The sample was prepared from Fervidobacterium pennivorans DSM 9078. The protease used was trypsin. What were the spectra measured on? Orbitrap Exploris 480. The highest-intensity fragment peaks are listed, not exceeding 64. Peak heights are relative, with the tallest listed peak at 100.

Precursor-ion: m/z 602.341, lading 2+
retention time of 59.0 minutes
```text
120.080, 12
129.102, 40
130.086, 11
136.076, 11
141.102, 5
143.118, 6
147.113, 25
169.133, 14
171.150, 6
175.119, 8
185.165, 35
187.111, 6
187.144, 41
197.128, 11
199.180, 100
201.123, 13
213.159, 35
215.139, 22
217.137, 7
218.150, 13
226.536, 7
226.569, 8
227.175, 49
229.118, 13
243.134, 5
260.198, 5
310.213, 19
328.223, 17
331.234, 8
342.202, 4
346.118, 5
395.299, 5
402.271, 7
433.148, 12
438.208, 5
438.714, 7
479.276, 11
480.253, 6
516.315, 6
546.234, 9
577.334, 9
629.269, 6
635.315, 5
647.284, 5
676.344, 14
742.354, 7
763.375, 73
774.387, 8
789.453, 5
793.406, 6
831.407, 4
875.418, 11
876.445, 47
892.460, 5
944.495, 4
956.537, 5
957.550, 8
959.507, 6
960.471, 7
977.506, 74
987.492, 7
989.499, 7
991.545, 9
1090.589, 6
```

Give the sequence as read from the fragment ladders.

For the precursor at m/z 602.341 in charge state 2+, the neutral mass is 1202.667 Da.

Here is the y series, read from the C-terminus and starting from water plus a proton (19.018):
y1 147.113: +128.095 = K
y2 218.150: +71.037 = A
y3 331.234: +113.084 = L/I
y4 402.271: +71.037 = A
y5 516.315: +114.044 = N
y6 676.344: +160.029 = C(+57.02)
y7 763.375: +87.031 = S
y9 977.506: +214.131 = a mass that would fit L/I + T
y10 1090.589: +113.083 = L/I
Between the last y ion and the whole peptide (MH+): 113.09 = L/I

b series, reading in from the N-terminus, initial value a proton (1.007):
b2 227.175: +226.168 = tentatively L/I + L/I
b3 328.223: +101.048 = T

The complement of y 763.375 lies 113.08 from b 328.223: L/I

Peptide: LLTLSC[+57.0215]NALAK | calculated mass: 1202.669 Da. These steps cannot tell L from I.

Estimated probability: 99%
Fragment annotation:
147.113	y1 +K
218.150	y2 +A
331.234	y3 +L
402.271	y4 +A
516.315	y5 +N
676.344	y6 +C[+57.0215]
763.375	y7 +S
977.506	y9 +TL
1090.589	y10 +L
227.175	b2 +LL
328.223	b3 +T
129.102	y1-H2O
130.086	y1-NH3
201.123	y2-NH3
480.253	y9-H2O 2+
310.213	b3-H2O
199.180	a2
187.144	int. LT-CO
197.128	int. LT-H2O
215.139	int. LT
346.118	int. C[+57.0215]NA
433.148	int. SC[+57.0215]NA